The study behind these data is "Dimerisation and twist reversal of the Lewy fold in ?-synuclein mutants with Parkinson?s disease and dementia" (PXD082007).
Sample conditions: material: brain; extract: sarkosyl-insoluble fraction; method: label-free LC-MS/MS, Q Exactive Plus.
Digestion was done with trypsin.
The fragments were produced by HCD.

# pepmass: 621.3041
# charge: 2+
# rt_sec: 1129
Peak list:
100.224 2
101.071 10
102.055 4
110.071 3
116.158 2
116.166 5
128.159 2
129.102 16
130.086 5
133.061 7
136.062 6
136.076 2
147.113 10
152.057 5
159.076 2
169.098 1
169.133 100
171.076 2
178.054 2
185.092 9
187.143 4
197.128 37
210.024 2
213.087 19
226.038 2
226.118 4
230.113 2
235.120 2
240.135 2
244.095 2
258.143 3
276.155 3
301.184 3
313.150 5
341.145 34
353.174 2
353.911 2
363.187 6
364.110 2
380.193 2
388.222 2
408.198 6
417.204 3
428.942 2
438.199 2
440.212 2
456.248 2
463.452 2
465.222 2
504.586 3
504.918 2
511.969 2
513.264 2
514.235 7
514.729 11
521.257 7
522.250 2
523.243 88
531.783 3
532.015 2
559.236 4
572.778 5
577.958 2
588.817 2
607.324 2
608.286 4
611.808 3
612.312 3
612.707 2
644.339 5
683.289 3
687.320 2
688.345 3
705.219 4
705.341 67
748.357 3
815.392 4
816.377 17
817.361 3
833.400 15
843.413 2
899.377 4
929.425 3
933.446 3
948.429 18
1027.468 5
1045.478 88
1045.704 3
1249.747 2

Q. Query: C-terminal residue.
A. K (lysine).

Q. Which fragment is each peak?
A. a2 (169.13); y10 (1045.48); y10 2+ (523.24); y7 (705.34); b2 (197.13); internal PDQ (341.15); internal PD (213.09); y9 (948.43); y8-NH3 (816.38); y1-H2O (129.10); y8 (833.40); y10-NH3 2+ (514.73); y1 (147.11); imm(Q) (101.07); internal PS (185.09); y5 (521.26); y10-H2O 2+ (514.24); y3 (363.19); y8-H2O 2+ (408.20); y10-H2O (1027.47); internal QPS (313.15); y1-NH3 (130.09); y11 2+ (572.78); y8-H2O (815.39); internal QP (226.12); imm(E) (102.06); internal PSSASE (559.24); y6 (608.29); y8 2+ (417.20); y2 (276.16); y2-H2O (258.14); internal VPDQ (440.21); y7 2+ (353.17); internal DQ (244.10); internal PDQP (438.20); internal SA (159.08)

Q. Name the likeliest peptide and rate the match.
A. {"PVPDQPSSASEK": "near certain"}